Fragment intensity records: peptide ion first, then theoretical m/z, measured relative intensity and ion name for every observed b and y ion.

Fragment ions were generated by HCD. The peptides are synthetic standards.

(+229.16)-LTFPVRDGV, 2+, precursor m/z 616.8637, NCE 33
- 118.086 50 = y1
- 175.108 150 = y2
- 273.156 629 = y5 2+
- 290.135 110 = y3
- 343.254 979 = b1
- 395.216 430 = y7 2+
- 444.302 410 = b2
- 446.236 330 = y4
- 472.300 649 = b6 2+
- 529.813 999 = b7 2+
- 545.304 50 = y5
- 558.324 120 = b8 2+
- 591.370 879 = b3
- 642.357 370 = y6
- 688.423 40 = b4
- 787.492 280 = b5
- 789.425 170 = y7
- 890.473 539 = y8

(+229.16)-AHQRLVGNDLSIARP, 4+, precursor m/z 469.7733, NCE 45
- 116.071 140 = y1
- 219.637 30 = b2 2+
- 228.650 20 = y4 2+
- 241.480 40 = b4 3+
- 272.172 90 = y2
- 279.175 50 = b5 3+
- 283.666 60 = b3 2+
- 301.207 210 = b1
- 312.198 20 = b6 3+
- 331.205 40 = b7 3+
- 343.209 559 = y3
- 361.717 350 = b4 2+
- 369.219 30 = b8 3+
- 418.259 130 = b5 2+
- 438.266 190 = b2
- 456.293 350 = y4
- 467.793 120 = b6 2+
- 496.304 230 = b7 2+
- 543.325 999 = y5
- 553.325 450 = b8 2+
- 566.325 90 = b3
- 610.839 829 = b9 2+
- 656.409 20 = y6
- 667.381 20 = b10 2+

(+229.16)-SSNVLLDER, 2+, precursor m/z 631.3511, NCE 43
- 175.119 410 = y1
- 304.162 999 = y2
- 317.202 70 = b1
- 404.234 70 = b2
- 419.188 30 = y3
- 518.277 380 = b3
- 532.273 20 = y4
- 617.346 340 = b4
- 645.357 30 = y5
- 730.430 140 = b5
- 744.425 10 = y6
- 843.514 30 = b6
- 858.468 10 = y7
- 945.500 20 = y8
- 958.541 70 = b7

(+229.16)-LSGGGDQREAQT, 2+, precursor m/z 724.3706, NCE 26
- 248.124 20 = y2
- 343.254 130 = b1
- 430.286 40 = b2
- 487.308 20 = b3
- 500.772 50 = b8 2+
- 544.329 10 = b4
- 565.294 60 = b9 2+
- 600.812 30 = b10 2+
- 601.351 20 = b5
- 664.841 300 = b11 2+
- 716.378 999 = b6
- 732.363 799 = y6
- 844.436 30 = b7
- 1105.487 120 = y11
- 1200.617 10 = b10

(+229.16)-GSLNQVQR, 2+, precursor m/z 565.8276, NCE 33
- 175.119 999 = y1
- 287.192 130 = b1
- 303.178 110 = y2
- 374.224 230 = b2
- 402.246 120 = y3
- 487.308 320 = b3
- 530.305 90 = y4
- 601.351 460 = b4
- 644.347 110 = y5
- 729.409 969 = b5
- 757.432 130 = y6
- 828.478 789 = b6
- 844.464 150 = y7
- 956.536 549 = b7

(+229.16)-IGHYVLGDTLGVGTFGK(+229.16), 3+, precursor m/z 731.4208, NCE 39
- 269.171 230 = b3 2+
- 290.686 40 = y3 2+
- 343.254 60 = b1
- 350.703 999 = b4 2+
- 376.276 170 = y1
- 400.237 799 = b5 2+
- 433.297 709 = y2
- 456.779 300 = b6 2+
- 485.290 150 = b7 2+
- 537.335 759 = b3
- 542.803 709 = b8 2+
- 580.366 470 = y3
- 593.327 320 = b9 2+
- 640.856 60 = y11 2+
- 649.869 40 = b10 2+
- 678.380 210 = b11 2+
- 681.413 230 = y4
- 700.398 420 = b4
- 738.435 869 = y5
- 799.466 400 = b5
- 837.503 130 = y6
- 894.525 400 = y7
- 912.550 160 = b6
- 969.572 50 = b7
- 1007.609 70 = y8
- 1084.599 110 = b8
- 1108.656 20 = y9
- 1185.646 40 = b9
- 1280.705 30 = y11
- 1298.731 20 = b10
- 1355.752 40 = b11
- 1393.789 20 = y12

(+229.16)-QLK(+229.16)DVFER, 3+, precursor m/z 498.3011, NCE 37
- 120.081 110 = imm(F)
- 175.119 579 = y1
- 226.119 10 = y3 2+
- 304.162 30 = y2
- 358.229 140 = b1
- 414.789 80 = b3 2+
- 451.230 40 = y3
- 471.313 50 = b2
- 472.302 999 = b4 2+
- 511.795 50 = y6 2+
- 521.837 360 = b5 2+
- 550.298 420 = y4
- 568.337 140 = y7 2+
- 595.371 250 = b6 2+
- 659.892 340 = b7 2+
- 665.325 50 = y5
- 943.598 10 = b4
- 1135.667 20 = y7